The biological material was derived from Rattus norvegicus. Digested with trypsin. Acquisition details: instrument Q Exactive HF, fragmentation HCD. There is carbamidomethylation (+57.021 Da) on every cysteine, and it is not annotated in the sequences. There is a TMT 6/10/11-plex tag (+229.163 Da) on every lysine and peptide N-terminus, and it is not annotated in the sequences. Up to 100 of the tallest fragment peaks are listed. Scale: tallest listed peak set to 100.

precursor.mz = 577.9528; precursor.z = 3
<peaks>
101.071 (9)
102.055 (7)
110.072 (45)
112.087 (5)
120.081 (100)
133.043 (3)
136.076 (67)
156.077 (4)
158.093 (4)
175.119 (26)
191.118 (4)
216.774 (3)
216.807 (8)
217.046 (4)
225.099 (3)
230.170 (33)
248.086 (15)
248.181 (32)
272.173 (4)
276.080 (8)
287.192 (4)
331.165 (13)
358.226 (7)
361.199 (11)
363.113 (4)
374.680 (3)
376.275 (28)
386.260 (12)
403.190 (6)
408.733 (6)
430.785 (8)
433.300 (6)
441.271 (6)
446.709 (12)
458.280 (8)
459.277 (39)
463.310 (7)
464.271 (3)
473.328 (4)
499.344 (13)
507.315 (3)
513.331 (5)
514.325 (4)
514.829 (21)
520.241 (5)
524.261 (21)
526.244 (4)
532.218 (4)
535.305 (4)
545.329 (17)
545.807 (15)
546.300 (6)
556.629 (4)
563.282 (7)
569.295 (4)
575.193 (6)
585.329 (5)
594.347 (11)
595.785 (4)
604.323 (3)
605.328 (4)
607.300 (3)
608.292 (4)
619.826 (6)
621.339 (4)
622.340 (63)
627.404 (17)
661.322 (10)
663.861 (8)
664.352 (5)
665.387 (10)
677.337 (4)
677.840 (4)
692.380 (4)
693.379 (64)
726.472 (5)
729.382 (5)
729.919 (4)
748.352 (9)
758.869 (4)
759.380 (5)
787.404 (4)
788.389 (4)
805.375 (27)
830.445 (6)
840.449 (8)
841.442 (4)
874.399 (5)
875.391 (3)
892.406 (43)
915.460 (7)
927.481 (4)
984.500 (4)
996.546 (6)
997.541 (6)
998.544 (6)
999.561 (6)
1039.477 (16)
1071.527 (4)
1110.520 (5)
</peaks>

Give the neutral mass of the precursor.
Applying (m/z − 1.00728) × 3 yields 1730.837 Da.

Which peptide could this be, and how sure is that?
GATYAFSGSHYWR, 0.99

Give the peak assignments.
Imm-H at 110.072, Imm-R-NH3 at 112.087, Imm-F at 120.081, Imm-Y at 136.076, y1-NH3 at 158.093, y1 at 175.119, internal SH at 225.099, whole tag at 230.170, b1 at 287.192, y4 2+ at 331.165, b2 at 358.226, y2 at 361.199, y5 2+ at 374.680, y6 2+ at 403.190, b3-H2O at 441.271, y7 2+ at 446.709, b3 at 459.277, y8 2+ at 520.241, y3 at 524.261, a4 at 594.347, b4-H2O at 604.323, b4 at 622.340, y4 at 661.322, a5 at 665.387, b5 at 693.379, y5 at 748.352, y6 at 805.375, b6 at 840.449, y7-H2O at 874.399, y7 at 892.406, b7 at 927.481, b8 at 984.500, y8 at 1039.477, b9 at 1071.527, y9 at 1110.520